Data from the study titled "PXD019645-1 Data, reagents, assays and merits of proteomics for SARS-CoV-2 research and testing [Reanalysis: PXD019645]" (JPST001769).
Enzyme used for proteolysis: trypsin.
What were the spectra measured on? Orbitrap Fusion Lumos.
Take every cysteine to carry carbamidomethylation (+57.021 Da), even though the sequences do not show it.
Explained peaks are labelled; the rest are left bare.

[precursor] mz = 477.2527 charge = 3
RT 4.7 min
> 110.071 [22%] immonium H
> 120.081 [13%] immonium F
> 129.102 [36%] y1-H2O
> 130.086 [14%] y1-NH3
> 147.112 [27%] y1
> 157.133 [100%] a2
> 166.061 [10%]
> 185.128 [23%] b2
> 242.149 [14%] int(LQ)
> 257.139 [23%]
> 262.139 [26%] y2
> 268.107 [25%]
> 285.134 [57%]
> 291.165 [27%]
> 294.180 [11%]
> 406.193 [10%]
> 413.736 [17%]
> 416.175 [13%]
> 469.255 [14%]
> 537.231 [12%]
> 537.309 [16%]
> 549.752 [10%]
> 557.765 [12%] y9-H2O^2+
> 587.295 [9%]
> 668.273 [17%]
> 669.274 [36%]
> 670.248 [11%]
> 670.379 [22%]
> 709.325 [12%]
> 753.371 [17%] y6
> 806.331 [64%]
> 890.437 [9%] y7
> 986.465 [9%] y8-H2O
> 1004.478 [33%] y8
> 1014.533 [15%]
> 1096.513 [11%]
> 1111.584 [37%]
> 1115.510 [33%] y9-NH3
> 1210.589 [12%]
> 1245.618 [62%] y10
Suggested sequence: AILQNHTDFKDK
Confidence: secure, 99%
PTMs: none
Elemental formula: C63H100N18O20
Theoretical neutral mass: 1428.7361 Da
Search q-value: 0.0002
Order not fixed by the main ion series: A1-I2, L3-Q4, T7-K10